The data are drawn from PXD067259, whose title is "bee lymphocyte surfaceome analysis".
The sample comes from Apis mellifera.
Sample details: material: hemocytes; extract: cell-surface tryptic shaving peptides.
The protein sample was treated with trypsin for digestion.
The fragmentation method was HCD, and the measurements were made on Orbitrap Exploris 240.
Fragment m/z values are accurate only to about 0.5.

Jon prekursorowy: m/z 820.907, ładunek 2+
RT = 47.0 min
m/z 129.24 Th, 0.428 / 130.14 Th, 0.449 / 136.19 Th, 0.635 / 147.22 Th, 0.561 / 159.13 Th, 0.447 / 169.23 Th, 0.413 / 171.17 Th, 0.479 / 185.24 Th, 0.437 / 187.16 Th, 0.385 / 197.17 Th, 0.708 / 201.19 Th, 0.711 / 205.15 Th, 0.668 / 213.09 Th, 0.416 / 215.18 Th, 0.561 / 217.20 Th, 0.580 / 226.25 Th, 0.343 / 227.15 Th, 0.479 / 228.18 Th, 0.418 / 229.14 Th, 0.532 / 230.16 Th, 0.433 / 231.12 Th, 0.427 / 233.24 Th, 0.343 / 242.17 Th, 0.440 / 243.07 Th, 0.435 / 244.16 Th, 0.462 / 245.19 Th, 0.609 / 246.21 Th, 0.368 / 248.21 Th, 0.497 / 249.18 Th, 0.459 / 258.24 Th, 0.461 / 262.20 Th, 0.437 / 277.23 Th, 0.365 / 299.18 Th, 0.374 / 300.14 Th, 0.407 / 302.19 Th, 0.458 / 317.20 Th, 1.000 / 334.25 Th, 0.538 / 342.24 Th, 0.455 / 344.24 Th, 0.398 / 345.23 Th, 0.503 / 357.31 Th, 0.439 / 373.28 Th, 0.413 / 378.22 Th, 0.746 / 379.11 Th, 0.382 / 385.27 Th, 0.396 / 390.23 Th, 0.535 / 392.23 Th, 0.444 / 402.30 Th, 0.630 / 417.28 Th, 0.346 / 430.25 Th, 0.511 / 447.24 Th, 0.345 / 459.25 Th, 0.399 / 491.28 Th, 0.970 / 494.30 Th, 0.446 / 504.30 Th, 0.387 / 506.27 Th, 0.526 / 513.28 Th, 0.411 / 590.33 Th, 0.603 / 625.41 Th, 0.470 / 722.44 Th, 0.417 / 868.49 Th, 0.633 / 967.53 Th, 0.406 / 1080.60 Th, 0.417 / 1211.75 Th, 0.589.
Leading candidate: GAMGIMLVYDVTNEK (very strong)
PTMs: none | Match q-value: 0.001 | From protein: Ras-related protein Rab-8A isoform X1 (LOC100576085, A0A7M7SQB9) | Position in protein: 80-94 | Observed mass: 1639.799 Da | Order not fixed by the main ion series: G1-G4, Y9-D10, N13-E14
Explained peaks: b2 or y1-18 129.24, imm(Y) 136.19, y1 147.22, b3-18 242.17, b4-18 299.18, b4 317.20, y3 390.23, b5 430.25, y4 491.28, y5 590.33, y7 868.49, y8 967.53, y9 1080.60, y10 1211.75